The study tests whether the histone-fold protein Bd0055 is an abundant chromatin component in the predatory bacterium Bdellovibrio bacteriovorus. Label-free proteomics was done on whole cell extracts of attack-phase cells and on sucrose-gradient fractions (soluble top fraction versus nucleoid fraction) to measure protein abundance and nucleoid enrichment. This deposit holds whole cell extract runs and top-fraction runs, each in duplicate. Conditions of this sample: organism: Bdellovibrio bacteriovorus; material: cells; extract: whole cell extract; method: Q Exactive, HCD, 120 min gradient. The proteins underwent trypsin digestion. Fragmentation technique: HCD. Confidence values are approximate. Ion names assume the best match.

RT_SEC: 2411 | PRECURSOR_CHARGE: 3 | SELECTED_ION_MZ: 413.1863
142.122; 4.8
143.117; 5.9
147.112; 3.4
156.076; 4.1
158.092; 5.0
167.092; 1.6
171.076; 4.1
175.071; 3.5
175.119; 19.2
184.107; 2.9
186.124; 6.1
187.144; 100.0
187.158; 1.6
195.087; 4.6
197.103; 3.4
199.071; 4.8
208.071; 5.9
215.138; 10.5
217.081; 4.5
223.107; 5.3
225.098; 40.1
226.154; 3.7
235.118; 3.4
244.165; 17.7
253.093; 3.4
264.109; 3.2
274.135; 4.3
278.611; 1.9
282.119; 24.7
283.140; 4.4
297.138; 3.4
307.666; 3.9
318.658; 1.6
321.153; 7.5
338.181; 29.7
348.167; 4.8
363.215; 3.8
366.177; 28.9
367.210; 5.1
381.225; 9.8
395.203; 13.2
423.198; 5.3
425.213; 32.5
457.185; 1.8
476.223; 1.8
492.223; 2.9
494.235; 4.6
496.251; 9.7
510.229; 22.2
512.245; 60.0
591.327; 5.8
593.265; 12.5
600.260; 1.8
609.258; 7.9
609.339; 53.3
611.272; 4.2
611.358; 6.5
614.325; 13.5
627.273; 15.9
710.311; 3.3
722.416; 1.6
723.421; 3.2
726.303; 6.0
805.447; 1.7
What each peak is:
* 175.119 = y1
* 338.181 = y2
* 425.213 = y3
* 512.245 = y4
* 627.273 = y5
* 225.098 = b2
* 282.119 = b3
* 395.203 = b4
* 510.229 = b5
* 611.272 = b6
* 726.303 = b7
* 158.092 = y1-NH3
* 321.153 = y2-NH3
* 494.235 = y4-H2O
* 609.258 = y5-H2O
* 710.311 = y6-H2O
* 264.109 = b3-H2O
* 492.223 = b5-H2O
* 593.265 = b6-H2O
* 297.138 = b6-H2O^2
* 197.103 = a2
* 367.210 = a4
* 167.092 = internal-HG-CO
* 175.071 = internal-SS
* 195.087 = internal-HG
* 199.071 = internal-DT-H2O
* 217.081 = internal-DT
* 423.198 = internal-HGID
Leading candidate: SHGIDTDSSYR (very high)
PTMs: none
Formula: C50H76N16O21
Theoretical neutral mass: 1236.5371 Da
Precursor error: -0.0 ppm
Share of listed intensity explained: 50%
Backbone bonds with an ion: 9 of 10
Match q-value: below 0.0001
Protein: Phenylalanine--tRNA ligase beta subunit (pheT, Q6MMJ1)
Residues: 354-364
Residues whose order the peaks leave open: S1-H2